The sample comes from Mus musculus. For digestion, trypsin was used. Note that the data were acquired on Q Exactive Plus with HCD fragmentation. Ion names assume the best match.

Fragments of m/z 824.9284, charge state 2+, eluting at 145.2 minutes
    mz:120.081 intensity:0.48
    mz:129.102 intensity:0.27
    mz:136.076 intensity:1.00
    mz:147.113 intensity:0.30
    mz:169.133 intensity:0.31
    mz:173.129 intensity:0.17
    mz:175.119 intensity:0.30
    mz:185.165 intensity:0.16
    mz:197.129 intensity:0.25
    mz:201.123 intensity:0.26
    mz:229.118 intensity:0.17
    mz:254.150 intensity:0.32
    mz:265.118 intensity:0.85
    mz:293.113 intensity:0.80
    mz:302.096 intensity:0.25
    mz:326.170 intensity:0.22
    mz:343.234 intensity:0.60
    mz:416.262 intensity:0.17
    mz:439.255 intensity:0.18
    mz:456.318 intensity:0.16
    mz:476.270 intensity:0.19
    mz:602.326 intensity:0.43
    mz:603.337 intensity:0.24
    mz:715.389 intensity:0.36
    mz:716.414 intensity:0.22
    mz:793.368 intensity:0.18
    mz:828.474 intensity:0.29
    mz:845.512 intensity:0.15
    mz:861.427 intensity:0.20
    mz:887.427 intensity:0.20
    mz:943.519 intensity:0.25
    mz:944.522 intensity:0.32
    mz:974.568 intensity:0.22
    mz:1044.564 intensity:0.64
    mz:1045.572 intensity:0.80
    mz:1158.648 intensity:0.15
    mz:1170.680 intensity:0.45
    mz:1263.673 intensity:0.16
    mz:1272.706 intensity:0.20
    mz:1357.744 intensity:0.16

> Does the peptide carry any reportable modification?
Modifications to report: none.

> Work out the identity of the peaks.
147.113,y1
343.234,y3
456.318,y4
845.512,y7
974.568,y8
1170.680,y10
293.113,b2
129.102,y1-H2O
265.118,a2
169.133,PV-CO internal
197.129,PV internal
201.123,VE-CO internal
229.118,VE internal
326.170,PVE internal
439.255,PVEL internal
120.081,immonium F
136.076,immonium Y

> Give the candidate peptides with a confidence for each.
#1 YEADPVELFEIPVK [0.99]

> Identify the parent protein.
Glycerophosphocholine phosphodiesterase GPCPD1 (Gpcpd1, Q8C0L9), residues 388 to 401.